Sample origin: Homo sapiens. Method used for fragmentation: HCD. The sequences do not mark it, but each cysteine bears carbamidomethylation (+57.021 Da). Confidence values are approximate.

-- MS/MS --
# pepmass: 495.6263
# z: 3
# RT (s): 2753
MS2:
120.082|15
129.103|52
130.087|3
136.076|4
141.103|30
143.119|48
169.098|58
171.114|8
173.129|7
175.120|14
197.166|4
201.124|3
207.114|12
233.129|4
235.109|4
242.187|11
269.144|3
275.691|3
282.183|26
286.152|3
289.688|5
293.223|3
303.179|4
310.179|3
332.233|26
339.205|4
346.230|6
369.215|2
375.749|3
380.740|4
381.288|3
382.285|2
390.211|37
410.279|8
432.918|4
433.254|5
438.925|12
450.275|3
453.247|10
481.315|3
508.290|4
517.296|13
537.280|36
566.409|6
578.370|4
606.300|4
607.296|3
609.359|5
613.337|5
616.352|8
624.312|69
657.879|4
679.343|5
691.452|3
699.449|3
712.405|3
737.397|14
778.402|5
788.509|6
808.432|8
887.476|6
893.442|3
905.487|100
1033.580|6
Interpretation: GIPAIKPALSFSQR
Confidence: confident, 99%
Alternative assignments: nothing close
Mods: none
Molecular formula: C68H113N19O18
Precursor error: +4.0 ppm
Intensity explained: 76%
Protein's organism: Homo sapiens
Neutral mass: 1483.857 Da
Residues whose order the peaks leave open: G1-I2
Peaks accounted for: 905.487 y8; 624.312 y5; 169.098 int PA; 143.119 a2; 390.211 y3; 537.280 y4; 141.103 int PA-28; 282.183 b6-17^2+; 120.082 imm. F; 737.397 y6; 175.120 y1; 517.296 y9^2+; 207.114 int SF-28; 438.925 y12^3+; 242.187 int IK; 453.247 y8^2+; 410.279 int PAIK; 808.432 y7; 171.114 b2; 173.129 int LS-28; 1033.580 y9; 887.476 y8-18; 609.359 y11^2+; 303.179 y2; 606.300 y5-18; 578.370 int PAIKPA; 657.879 y12^2+; 339.205 b4; 508.290 y9-18^2+; 235.109 int SF; 269.144 y4^2+; 201.124 int LS; 286.152 y2-17; 369.215 int PALS